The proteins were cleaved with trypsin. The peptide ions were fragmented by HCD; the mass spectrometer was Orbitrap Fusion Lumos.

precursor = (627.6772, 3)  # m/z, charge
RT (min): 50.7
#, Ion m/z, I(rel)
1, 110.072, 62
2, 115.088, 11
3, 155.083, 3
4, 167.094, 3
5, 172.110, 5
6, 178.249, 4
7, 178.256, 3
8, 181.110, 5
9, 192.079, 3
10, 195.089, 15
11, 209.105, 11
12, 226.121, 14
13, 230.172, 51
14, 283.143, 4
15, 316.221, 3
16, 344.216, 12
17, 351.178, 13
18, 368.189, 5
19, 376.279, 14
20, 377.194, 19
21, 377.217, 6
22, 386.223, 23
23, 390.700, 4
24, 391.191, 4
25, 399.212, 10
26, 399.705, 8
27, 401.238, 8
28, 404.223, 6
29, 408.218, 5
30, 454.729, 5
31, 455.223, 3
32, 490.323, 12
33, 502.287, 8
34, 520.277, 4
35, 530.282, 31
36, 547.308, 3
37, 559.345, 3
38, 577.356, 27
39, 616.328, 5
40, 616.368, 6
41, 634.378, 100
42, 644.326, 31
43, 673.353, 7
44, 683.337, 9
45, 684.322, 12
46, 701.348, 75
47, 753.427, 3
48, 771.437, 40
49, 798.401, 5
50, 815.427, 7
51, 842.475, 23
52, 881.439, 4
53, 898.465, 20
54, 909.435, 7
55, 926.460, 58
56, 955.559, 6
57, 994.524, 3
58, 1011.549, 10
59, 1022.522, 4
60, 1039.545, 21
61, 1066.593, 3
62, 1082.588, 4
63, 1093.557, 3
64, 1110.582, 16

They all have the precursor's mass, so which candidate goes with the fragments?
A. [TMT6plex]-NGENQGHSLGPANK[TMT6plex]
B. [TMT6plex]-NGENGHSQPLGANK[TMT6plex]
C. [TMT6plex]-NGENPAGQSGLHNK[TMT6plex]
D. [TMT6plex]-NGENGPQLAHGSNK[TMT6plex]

The answer is D. b and y ions with a match: 6 for A, 7 for B, 6 for C and 17 for D.

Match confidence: secure
Matched peaks: [(110.072, "immonium H"), (155.083, "int. GP"), (167.094, "int. HG-CO"), (181.110, "int. AH-CO"), (195.089, "int. HG"), (209.105, "int. AH"), (226.121, "int. PQ"), (230.172, "cleaved tag"), (283.143, "int. GPQ"), (316.221, "a(1)"), (344.216, "b(1)"), (376.279, "y(1)"), (377.217, "y(5)-H2O(2+)"), (386.223, "y(5)(2+)"), (401.238, "b(2)"), (490.323, "y(2)"), (502.287, "a(3)"), (530.282, "b(3)"), (547.308, "int. PQLAH"), (559.345, "y(3)-H2O"), (577.356, "y(3)"), (616.328, "a(4)"), (616.368, "y(4)-H2O"), (634.378, "y(4)"), (644.326, "b(4)"), (673.353, "a(5)"), (683.337, "b(5)-H2O"), (684.322, "b(5)-NH3"), (701.348, "b(5)"), (753.427, "y(5)-H2O"), (771.437, "y(5)"), (798.401, "b(6)"), (842.475, "y(6)"), (898.465, "a(7)"), (909.435, "b(7)-NH3"), (926.460, "b(7)"), (955.559, "y(7)"), (1011.549, "a(8)"), (1022.522, "b(8)-NH3"), (1039.545, "b(8)"), (1066.593, "y(8)-NH3"), (1082.588, "a(9)"), (1093.557, "b(9)-NH3"), (1110.582, "b(9)")]